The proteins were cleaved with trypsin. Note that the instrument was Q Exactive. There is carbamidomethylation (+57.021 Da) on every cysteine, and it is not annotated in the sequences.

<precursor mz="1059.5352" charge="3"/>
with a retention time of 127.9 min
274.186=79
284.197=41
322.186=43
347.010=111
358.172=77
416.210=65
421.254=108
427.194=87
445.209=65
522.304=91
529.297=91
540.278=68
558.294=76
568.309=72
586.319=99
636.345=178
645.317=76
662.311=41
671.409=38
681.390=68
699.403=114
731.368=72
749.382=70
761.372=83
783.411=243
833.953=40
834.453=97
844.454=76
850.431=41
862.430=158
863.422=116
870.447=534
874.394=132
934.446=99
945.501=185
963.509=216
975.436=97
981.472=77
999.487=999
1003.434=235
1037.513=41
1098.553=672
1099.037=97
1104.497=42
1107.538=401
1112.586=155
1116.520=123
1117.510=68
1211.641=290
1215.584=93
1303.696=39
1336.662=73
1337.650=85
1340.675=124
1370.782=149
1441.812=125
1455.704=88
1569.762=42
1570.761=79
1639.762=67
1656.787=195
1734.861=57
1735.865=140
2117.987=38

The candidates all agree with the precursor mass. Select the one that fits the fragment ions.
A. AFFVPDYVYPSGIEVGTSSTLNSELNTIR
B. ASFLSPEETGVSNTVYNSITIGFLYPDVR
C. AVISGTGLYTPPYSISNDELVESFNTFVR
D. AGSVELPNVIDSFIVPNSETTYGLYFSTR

C, peptide AVISGTGLYTPPYSISNDELVESFNTFVR. b and y ions that find a matching peak: 1 for A, 1 for B, 19 for C and 4 for D.

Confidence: very strong, 99%
Marked peaks:
274.186	y2+
284.197	b3+
421.254	y3+
445.209	internal PPYS
522.304	y4+
529.297	b6+
558.294	internal PPYSI
568.309	b7-H2O+
586.319	b7+
636.345	y5+
662.311	internal PYSISN
671.409	a8+
681.390	b8-H2O+
699.403	b8+
783.411	y6+
844.454	b9-H2O+
870.447	y7+
945.501	b10-H2O+
963.509	b10+
981.472	y8-H2O+
999.487	y8+
1098.553	y9+
1099.037	y19-NH3++
1107.538	y19++
1211.641	y10+
1340.675	y11+
1455.704	y12+
1569.762	y13+
1639.762	y14-NH3+
1656.787	y14+